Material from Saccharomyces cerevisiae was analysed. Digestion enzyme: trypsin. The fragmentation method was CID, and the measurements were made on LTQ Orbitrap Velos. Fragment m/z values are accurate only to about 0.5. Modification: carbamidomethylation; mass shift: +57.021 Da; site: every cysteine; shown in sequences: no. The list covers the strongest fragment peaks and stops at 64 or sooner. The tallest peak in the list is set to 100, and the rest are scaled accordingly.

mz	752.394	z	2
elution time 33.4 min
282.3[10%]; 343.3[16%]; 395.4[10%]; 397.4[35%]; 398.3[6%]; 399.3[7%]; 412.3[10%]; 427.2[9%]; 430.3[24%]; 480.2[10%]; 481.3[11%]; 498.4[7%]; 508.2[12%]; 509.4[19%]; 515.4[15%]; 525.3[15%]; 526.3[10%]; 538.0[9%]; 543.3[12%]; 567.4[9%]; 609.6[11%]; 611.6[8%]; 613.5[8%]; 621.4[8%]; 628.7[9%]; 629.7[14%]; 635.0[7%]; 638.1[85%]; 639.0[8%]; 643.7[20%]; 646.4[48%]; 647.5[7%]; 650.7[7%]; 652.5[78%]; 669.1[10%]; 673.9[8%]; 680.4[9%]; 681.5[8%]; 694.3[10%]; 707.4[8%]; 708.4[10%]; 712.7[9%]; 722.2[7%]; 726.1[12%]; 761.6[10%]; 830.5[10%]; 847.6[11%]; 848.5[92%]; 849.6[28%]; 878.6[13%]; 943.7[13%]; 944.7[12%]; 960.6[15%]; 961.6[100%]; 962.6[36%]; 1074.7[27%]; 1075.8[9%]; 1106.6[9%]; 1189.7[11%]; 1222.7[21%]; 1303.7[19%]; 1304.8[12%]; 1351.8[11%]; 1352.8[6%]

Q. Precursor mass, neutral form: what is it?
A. Computed: 1502.773 Da. Method: (m/z − 1.00728) × 2.

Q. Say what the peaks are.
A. 282.3 is y_2 | 395.4 is y_3 | 412.3 is b_4-H2O | 430.3 is b_4 | 481.3 is y_8++ | 498.4 is b_9++ | 509.4 is y_4 | 515.4 is a_5 | 525.3 is b_5-H2O | 538.0 is y_9++ | 543.3 is b_5 | 646.4 is y_5 | 647.5 is y_5 13C | 652.5 is y_11++ | 848.5 is y_7 | 849.6 is y_7 13C | 961.6 is y_8 | 962.6 is y_8 13C | 1074.7 is y_9 | 1075.8 is y_9 13C | 1189.7 is y_10 | 1222.7 is b_11 | 1303.7 is y_11 | 1304.8 is y_11 13C | 1351.8 is b_12 | 1352.8 is b_12 13C

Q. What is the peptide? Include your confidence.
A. TVNDILSDHNIEK[+6.0201]
Confidence in the match: 0.99
Other contenders: -